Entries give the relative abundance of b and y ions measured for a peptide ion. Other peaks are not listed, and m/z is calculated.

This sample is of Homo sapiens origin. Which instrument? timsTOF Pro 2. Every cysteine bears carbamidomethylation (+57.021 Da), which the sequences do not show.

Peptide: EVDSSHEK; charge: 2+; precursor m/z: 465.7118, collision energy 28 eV
276.16  50 "y2+"; 413.21  84 "y3+"; 500.25  100 "y4+"; 587.28  53 "y5+"; 702.31  15 "y6+"

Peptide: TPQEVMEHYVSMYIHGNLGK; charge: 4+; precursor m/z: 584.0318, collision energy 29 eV
456.21  40 "b4+"; 488.28  100 "y5+"; 555.28  23 "b5+"; 560.28  77 "y10++"; 609.82  48 "y11++"
625.34  39 "y6+"; 651.30  71 "b11++"; 686.32  34 "b6+"; 738.43  11 "y7+"; 759.88  39 "y13++"
815.36  11 "b7+"; 824.40  29 "y14++"; 952.42  47 "b8+"

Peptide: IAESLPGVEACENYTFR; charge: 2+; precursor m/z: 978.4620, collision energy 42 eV
401.20  37 "b4+"; 423.24  30 "y3+"; 514.29  100 "b5+"; 586.30  19 "y4+"; 611.34  10 "b6+"
668.36  23 "b7+"; 767.43  26 "b8+"; 829.38  26 "y6+"; 896.47  25 "b9+"; 989.41  21 "y7+"
1256.58  24 "b12+"; 1442.64  9 "y12+"

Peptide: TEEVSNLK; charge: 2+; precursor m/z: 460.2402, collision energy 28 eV
231.10  23 "b2+"; 260.20  18 "y2+"; 360.14  9 "b3+"; 374.24  24 "y3+"; 459.21  5 "b4+"
461.27  70 "y4+"; 560.34  54 "y5+"; 689.38  100 "y6+"; 818.43  27 "y7+"

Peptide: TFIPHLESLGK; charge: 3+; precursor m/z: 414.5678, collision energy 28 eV
249.12  55 "b2+"; 317.22  14 "y3+"; 392.22  75 "y7++"; 404.25  52 "y4+"; 440.75  100 "y8++"
533.29  55 "y5+"; 646.38  88 "y6+"; 783.44  13 "y7+"; 880.49  30 "y8+"

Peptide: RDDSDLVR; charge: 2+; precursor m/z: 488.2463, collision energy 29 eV
272.14  15 "b2+"; 387.16  52 "b3+"; 387.27  81 "y3+"; 589.22  100 "b5+"; 589.33  58 "y5+"
702.31  32 "b6+"; 704.36  6 "y6+"; 801.37  34 "b7+"; 819.38  7 "y7+"

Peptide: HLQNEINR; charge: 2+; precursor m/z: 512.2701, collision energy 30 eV
251.15  13 "b2+"; 289.16  31 "y2+"; 379.21  14 "b3+"; 402.25  32 "y3+"; 493.25  18 "b4+"
531.29  16 "y4+"; 622.29  16 "b5+"; 645.33  30 "y5+"; 735.38  6 "b6+"; 773.39  100 "y6+"
849.42  23 "b7+"; 886.47  32 "y7+"

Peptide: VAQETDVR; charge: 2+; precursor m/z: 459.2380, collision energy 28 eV
274.19  45 "y2+"; 389.21  22 "y3+"; 428.21  34 "b4+"; 490.26  90 "y4+"; 619.30  100 "y5+"
644.29  25 "b6+"; 747.36  36 "y6+"; 818.40  77 "y7+"

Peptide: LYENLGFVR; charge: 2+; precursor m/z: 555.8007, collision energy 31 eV
274.19  21 "y2+"; 277.15  19 "b2+"; 406.20  4 "b3+"; 421.26  30 "y3+"; 478.28  39 "y4+"
520.24  13 "b4+"; 591.36  60 "y5+"; 633.32  16 "b5+"; 705.40  46 "y6+"; 834.45  100 "y7+"
997.51  20 "y8+"

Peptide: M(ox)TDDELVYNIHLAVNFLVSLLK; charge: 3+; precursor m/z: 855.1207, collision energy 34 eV
364.12  73 "b3+"; 373.28  38 "y3+"; 460.31  58 "y4+"; 559.38  15 "y5+"; 608.19  18 "b5+"
677.42  100 "y12++"; 721.27  38 "b6+"; 790.98  58 "y14++"; 820.34  36 "b7+"; 872.51  32 "y15++"
922.05  61 "y16++"; 933.58  32 "y8+"; 1043.11  56 "y18++"; 1158.14  62 "y20++"; 1209.12  71 "b21++"
1216.77  15 "y11+"

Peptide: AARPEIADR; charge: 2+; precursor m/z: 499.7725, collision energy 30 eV
299.18  33 "b3+"; 361.18  37 "y3+"; 396.24  46 "b4+"; 474.27  7 "y4+"; 525.28  100 "b5+"
603.31  31 "y5+"; 638.36  42 "b6+"; 700.36  75 "y6+"; 709.40  27 "b7+"; 824.43  39 "b8+"

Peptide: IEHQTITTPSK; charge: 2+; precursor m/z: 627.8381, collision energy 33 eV
234.14  24 "y2+"; 331.20  34 "y3+"; 380.19  61 "b3+"; 432.25  44 "y4+"; 508.25  43 "b4+"
533.29  100 "y5+"; 609.30  50 "b5+"; 646.38  53 "y6+"; 722.38  16 "b6+"; 747.42  74 "y7+"
823.43  38 "b7+"; 875.48  32 "y8+"; 924.48  23 "b8+"; 1012.54  33 "y9+"; 1141.58  8 "y10+"

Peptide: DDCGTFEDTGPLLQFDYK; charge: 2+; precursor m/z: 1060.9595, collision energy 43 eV
310.18  86 "y2+"; 391.09  46 "b3+"; 425.20  100 "y3+"; 448.11  30 "b4+"; 549.16  79 "b5+"
572.27  16 "y4+"; 696.23  30 "b6+"; 700.33  69 "y5+"; 813.41  70 "y6+"; 825.27  41 "b7+"
1080.57  31 "y9+"; 1098.37  53 "b10+"; 1181.62  14 "y10+"; 1296.65  21 "y11+"

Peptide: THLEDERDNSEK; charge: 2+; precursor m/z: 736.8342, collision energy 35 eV
352.20  59 "b3+"; 363.19  65 "y3+"; 477.23  30 "y4+"; 481.24  48 "b4+"; 596.27  72 "b5+"
992.43  100 "y8+"; 1234.55  46 "y10+"